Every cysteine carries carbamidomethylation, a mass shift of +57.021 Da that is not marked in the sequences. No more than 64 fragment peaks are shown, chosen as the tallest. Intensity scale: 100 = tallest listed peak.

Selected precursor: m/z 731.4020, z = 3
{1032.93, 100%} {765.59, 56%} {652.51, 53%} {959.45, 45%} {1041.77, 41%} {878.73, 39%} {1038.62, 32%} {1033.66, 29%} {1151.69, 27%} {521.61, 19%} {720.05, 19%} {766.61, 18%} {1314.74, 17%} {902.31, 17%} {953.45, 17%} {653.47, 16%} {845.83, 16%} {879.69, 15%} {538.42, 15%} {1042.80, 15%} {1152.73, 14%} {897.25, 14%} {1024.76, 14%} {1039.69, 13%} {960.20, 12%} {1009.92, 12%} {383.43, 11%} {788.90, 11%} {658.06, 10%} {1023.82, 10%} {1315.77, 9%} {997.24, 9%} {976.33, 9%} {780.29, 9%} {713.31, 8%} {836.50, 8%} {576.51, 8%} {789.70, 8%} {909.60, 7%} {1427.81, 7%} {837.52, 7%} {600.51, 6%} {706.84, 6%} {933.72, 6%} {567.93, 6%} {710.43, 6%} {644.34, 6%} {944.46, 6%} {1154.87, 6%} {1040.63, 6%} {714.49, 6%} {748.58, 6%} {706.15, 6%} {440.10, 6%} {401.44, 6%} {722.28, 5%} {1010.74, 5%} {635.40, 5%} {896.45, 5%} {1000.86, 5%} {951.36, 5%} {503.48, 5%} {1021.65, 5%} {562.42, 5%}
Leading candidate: KFNLNYEEIYILNHILR - 99%
Modified residues: none; Chemical formula: C103H158N26O27; Calculated monoisotopic mass: 2191.1790 Da; Intensity explained: 75%; Bond coverage: 15 of 16; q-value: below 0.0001; Protein match: HTH-type transcriptional regulator SarR (sarR, Q7A2M3); Protein positions: 27-43; Protein's organism: Staphylococcus aureus; Observed mass: 2191.184 Da; Order not fixed by the main ion series: Y6-E7
Peak identities:
y3-H2O or y6(2+)	383.43
y3	401.44
y7(2+)	440.10
b4	503.48
y8(2+)	521.61
y4	538.42
b9(2+)	576.51
b5-NH3	600.51
y5	652.51
y5 13C	653.47
b10(2+)	658.06
y6-NH3	748.58
y6	765.59
y6 13C	766.61
y12(2+)	788.90
y13(2+)	845.83
y7	878.73
y7 13C	879.69
y14(2+)	902.31
b7	909.60
b15(2+)	953.45
y15(2+)	959.45
b16(2+)	1009.92
b8-NH3	1021.65
y16-H2O(2+)	1023.82
y16(2+)	1032.93
b8	1038.62
b8 13C	1039.69
y8	1041.77
y8 13C	1042.80
b9	1151.69
b9 13C	1152.73
y9	1154.87
b10	1314.74
b10 13C	1315.77
b11	1427.81

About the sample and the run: The sample analysed here came from Staphylococcus aureus subsp. aureus str. Newman. Sample details: strain: Newman; material: cells; medium: chemically defined medium without methionine; treatment: methionine addition after methionine deprivation; dose: 10 mM methionine; time: 240 min after methionine addition; method: Orbitrap Elite, label-free. Protease: trypsin. Frag. method: CID. Fragments were measured at unit resolution, so match them within 0.5 m/z.